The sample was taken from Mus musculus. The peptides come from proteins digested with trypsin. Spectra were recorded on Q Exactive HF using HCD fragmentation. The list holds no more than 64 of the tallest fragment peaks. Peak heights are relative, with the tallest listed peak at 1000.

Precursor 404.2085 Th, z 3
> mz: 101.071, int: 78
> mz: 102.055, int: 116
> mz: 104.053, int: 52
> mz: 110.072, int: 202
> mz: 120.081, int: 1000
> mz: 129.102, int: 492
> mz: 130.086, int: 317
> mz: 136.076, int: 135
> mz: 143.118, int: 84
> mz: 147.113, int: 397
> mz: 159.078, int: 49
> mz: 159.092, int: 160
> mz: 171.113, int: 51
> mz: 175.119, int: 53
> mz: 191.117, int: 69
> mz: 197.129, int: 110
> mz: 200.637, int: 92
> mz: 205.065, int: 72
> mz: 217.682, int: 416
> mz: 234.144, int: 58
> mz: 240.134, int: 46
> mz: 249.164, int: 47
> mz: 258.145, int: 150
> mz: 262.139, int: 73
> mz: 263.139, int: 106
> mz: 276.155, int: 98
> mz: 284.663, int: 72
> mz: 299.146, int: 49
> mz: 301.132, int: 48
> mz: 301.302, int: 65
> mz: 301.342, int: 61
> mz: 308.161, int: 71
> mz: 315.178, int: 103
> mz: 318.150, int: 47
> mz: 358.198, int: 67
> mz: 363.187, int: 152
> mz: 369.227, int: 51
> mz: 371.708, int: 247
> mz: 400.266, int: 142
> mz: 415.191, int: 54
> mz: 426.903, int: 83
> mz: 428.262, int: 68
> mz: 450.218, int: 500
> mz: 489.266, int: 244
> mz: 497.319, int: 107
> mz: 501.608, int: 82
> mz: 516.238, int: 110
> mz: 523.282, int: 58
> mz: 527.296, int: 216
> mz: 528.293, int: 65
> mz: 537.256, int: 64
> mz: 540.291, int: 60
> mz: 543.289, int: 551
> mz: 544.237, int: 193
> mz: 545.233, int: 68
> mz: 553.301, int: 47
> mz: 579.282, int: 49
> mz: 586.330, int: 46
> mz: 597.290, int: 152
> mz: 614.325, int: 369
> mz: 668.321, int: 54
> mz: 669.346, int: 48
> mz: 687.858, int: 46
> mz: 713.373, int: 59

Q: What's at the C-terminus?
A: Lysine (K)

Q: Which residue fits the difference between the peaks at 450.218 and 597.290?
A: Spacing 147.072 -> phenylalanine (F), residue mass 147.068.

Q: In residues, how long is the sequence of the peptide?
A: 11 residues long.

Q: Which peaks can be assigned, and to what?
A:
120.081,Imm-F
543.289,b5
450.218,y4
129.102,y1-H2O
147.113,y1
614.325,b6
130.086,y1-NH3
597.290,y5
363.187,y3
258.145,y2-H2O
400.266,a4
102.055,Imm-E
263.139,b5-H2O(2+)
315.178,b3
276.155,y2
428.262,b4
668.321,y6
579.282,y5-H2O
299.146,y5(2+)
586.330,a6

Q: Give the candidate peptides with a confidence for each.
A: GRTLDAFSSEK (near certain, 99%)

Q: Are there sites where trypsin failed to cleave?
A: 1, namely after R2.

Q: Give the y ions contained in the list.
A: y1, y2, y3, y4, y5 and y6.

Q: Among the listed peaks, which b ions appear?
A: b3, b4, b5 and b6.